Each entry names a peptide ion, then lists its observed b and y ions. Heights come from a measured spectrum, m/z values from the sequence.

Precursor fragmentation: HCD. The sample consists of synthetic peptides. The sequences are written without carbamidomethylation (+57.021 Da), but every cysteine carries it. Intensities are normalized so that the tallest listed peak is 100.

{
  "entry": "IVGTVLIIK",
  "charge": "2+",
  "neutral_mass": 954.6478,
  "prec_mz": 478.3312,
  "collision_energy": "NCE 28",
  "mzs": [743.503, 842.571, 213.160, 371.229, 373.281, 486.365, 260.197, 585.433, 686.481, 147.113, 583.381, 270.181, 470.297],
  "intensities": [100, 24, 21, 11, 4, 4, 3, 3, 3, 2, 2, 1, 1],
  "ion": ["y7", "y8", "b2", "b4", "y3", "y4", "y2", "y5", "y6", "y1", "b6", "b3", "b5"]
}

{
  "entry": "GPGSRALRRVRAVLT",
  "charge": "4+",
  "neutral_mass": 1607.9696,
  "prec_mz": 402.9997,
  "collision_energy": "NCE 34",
  "mzs": [485.639, 403.255, 459.616, 120.066, 426.594, 497.311, 402.915, 517.990, 155.081, 639.387, 466.632, 603.868, 688.921, 233.150, 407.767, 437.621, 317.858, 324.214, 814.526],
  "intensities": [100, 72, 70, 66, 39, 22, 18, 18, 12, 7, 5, 5, 5, 4, 4, 4, 2, 2, 1],
  "ion": ["y13³⁺", "y4", "b13³⁺", "y1", "b12³⁺", "b14³⁺", "b11³⁺", "y14³⁺", "b2", "b12²⁺", "y12³⁺", "b11²⁺", "b13²⁺", "y2", "y7²⁺", "y11³⁺", "b9³⁺", "y8³⁺", "y7"]
}

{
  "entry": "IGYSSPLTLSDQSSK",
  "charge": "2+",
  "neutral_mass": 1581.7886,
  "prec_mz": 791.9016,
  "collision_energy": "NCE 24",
  "mzs": [1075.563, 651.294, 1162.595, 1249.627, 865.426, 508.240, 334.176, 764.378, 538.285, 706.849, 421.208, 581.801, 735.360, 449.235, 564.262, 171.113, 321.177, 718.377, 978.510, 1469.712, 234.145, 819.425, 932.509, 147.113, 605.293, 625.317, 1134.568, 1412.690],
  "intensities": [100, 27, 24, 22, 19, 17, 16, 16, 15, 15, 10, 10, 8, 7, 6, 5, 5, 5, 5, 4, 3, 3, 3, 2, 2, 2, 2, 2],
  "ion": ["y10", "y6", "y11", "y12", "y8", "b5", "b3", "y7", "y10²⁺", "y13²⁺", "b4", "y11²⁺", "y14²⁺", "y4", "y5", "b2", "y3", "b7", "y9", "y14", "y2", "b8", "b9", "y1", "b6", "y12²⁺", "b11", "y13"]
}

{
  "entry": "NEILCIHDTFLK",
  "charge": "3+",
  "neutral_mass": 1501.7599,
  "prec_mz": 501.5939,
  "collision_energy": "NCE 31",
  "mzs": [573.802, 517.260, 760.399, 244.093, 147.113, 630.344, 873.483, 437.245, 623.340, 1033.514, 380.703, 508.313, 260.197, 357.177, 407.265, 694.866, 1146.598],
  "intensities": [100, 67, 31, 30, 24, 20, 19, 18, 17, 16, 13, 10, 9, 7, 3, 3, 3],
  "ion": ["y9²⁺", "y8²⁺", "y6", "b2", "y1", "y10²⁺", "y7", "y7²⁺", "y5", "y8", "y6²⁺", "y4", "y2", "b3", "y3", "y11²⁺", "y9"]
}

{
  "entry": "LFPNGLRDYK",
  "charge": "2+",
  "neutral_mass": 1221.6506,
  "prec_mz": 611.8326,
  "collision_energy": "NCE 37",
  "mzs": [962.505, 865.453, 481.756, 310.176, 147.113, 751.410, 261.160, 555.291, 433.230, 694.388, 913.489, 1109.574],
  "intensities": [100, 47, 40, 33, 31, 28, 13, 6, 4, 4, 4, 4],
  "ion": ["y8", "y7", "y8²⁺", "y2", "y1", "y6", "b2", "y9²⁺", "y7²⁺", "y5", "b8", "y9"]
}

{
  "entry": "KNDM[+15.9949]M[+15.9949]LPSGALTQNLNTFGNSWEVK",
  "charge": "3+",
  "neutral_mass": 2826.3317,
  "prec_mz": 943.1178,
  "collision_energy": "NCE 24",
  "mzs": [1181.559, 765.327, 819.400, 823.897, 931.443, 966.468, 1067.516, 767.355, 911.460, 1190.554, 1408.686, 246.181, 539.239, 646.305, 1032.013, 1077.470],
  "intensities": [100, 80, 80, 60, 60, 60, 60, 40, 40, 40, 40, 20, 20, 20, 20, 20],
  "ion": ["y10", "b6", "y7", "b15²⁺", "b17²⁺", "y8", "y9", "b14²⁺", "y16²⁺", "b11", "y12", "y2", "b10²⁺", "b12²⁺", "y19²⁺", "b10"]
}

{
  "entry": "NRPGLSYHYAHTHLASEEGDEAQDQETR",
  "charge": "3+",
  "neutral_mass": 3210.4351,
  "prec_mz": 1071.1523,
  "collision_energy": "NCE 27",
  "mzs": [824.411, 859.929, 533.268, 767.869, 1118.512],
  "intensities": [100, 100, 50, 50, 50],
  "ion": ["b14²⁺", "b15²⁺", "y4", "b13²⁺", "b20²⁺"]
}